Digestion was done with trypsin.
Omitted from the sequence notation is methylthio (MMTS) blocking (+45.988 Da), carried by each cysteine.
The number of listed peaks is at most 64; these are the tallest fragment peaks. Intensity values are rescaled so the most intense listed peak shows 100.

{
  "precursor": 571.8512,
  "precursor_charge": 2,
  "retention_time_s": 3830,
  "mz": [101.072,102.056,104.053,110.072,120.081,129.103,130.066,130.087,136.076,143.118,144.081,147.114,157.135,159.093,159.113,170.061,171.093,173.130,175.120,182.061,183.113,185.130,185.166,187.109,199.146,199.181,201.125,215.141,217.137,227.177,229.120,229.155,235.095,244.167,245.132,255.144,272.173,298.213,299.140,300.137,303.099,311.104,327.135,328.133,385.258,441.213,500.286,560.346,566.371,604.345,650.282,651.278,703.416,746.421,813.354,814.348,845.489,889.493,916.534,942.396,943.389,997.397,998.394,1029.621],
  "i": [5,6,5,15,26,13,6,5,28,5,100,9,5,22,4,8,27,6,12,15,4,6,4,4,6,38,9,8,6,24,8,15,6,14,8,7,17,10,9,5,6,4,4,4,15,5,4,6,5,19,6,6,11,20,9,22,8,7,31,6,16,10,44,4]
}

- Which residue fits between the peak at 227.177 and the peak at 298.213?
  A residue mass of 71.037, that of alanine (A), matches the observed gap of 71.036.

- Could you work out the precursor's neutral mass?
  1141.688 Da = 2 × (m/z − 1.00728).

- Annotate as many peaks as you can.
  y1 +K at 147.114; y5 at 560.346; y6 +W at 746.421; y7 +V at 845.489; y8 +A at 916.534; y9 +L at 1029.621; b2 +IL at 227.177; b3 +A at 298.213; y1-H2O at 129.103; y1-NH3 at 130.087; a2 at 199.181; imm(W) at 159.093

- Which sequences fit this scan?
  * ILAVWNSVIK [99%]

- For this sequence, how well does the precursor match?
  The error is +1.7 ppm relative to the theoretical m/z of 571.8502.

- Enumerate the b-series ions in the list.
  b2 and b3.

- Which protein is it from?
  Meiotic sister-chromatid recombination protein 6, mitochondrial (MSC6, Q08818), residues 355 to 364.